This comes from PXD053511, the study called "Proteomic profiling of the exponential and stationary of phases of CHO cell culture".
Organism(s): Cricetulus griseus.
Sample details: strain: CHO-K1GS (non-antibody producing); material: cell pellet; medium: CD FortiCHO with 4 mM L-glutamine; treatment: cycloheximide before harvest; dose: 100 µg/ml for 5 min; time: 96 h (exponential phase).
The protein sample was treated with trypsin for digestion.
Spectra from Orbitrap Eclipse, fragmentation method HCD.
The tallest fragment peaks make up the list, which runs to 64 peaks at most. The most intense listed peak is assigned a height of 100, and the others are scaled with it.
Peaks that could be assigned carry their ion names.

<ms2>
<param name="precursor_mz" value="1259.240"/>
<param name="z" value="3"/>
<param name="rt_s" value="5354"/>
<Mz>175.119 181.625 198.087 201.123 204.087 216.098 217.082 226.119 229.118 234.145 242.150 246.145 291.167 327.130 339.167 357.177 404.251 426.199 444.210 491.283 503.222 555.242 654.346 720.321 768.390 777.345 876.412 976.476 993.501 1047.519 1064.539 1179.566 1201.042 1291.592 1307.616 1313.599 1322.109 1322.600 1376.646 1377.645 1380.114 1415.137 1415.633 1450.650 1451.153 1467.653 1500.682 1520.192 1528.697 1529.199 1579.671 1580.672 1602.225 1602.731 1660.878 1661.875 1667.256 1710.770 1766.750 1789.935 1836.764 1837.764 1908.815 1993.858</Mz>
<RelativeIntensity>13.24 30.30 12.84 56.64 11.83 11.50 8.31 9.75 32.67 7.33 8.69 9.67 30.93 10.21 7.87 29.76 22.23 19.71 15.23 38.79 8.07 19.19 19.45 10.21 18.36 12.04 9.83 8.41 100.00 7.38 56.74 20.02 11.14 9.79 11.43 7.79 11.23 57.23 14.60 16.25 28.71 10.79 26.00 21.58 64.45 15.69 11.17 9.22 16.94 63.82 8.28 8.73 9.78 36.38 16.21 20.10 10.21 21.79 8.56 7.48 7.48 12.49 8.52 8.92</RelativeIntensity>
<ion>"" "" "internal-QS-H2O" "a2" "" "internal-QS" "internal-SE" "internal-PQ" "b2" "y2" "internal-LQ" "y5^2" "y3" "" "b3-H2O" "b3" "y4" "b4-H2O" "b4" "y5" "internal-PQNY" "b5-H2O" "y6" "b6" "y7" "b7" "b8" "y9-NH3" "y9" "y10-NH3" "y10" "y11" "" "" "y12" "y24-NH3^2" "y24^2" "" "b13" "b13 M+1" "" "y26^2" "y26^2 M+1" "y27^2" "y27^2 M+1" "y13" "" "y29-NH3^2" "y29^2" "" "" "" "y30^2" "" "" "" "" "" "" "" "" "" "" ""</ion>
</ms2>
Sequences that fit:
1) DLQSEFGVAADSRPSSFGPSSWC[+57.0215]QDAPQNYSLGSK - 99%
Modifications: carbamidomethylation on C23
Chemical formula: C162H239N45O58S
Calculated monoisotopic mass: 3774.6856 Da
Matched intensity: 67%
Bond coverage: 21 of 34
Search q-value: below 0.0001
Precursor neutral mass: 3774.698 Da
Residues whose order the peaks leave open: D1-L2, A10-D11, S12-R13, P14-W22, P27-Q28, S34-K35